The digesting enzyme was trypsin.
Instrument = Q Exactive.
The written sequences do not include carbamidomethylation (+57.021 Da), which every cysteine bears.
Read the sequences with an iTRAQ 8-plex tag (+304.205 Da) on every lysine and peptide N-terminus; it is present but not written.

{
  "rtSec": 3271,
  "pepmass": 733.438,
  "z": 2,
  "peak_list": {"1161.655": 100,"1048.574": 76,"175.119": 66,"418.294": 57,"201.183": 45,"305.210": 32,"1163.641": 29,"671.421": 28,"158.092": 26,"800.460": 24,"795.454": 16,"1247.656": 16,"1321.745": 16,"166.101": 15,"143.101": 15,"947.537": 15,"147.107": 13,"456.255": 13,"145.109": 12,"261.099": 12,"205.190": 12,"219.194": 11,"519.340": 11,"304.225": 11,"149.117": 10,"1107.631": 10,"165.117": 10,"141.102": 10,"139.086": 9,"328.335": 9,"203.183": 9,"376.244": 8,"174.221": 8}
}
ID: LTFEVVNLAR
Confidence: 99%
Not ruled out: none
Molecular formula: C60[13C]7H112N17[15N]O18
Monoisotopic mass: 1464.8607 Da
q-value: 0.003
Residues whose order the peaks leave open: V5-N7, L8-A9
Identified fragments:
| m/z | ion |
|---|---|
| 175.12 | y1 |
| 671.42 | y6 |
| 800.46 | y7 |
| 947.54 | y8 |
| 1048.57 | y9 |
| 418.29 | b1 |
| 519.34 | b2 |
| 795.45 | b4 |
| 1107.63 | b7 |
| 158.09 | y1-NH3 |
| 456.26 | y4-NH3 |
| 305.21 | whole tag |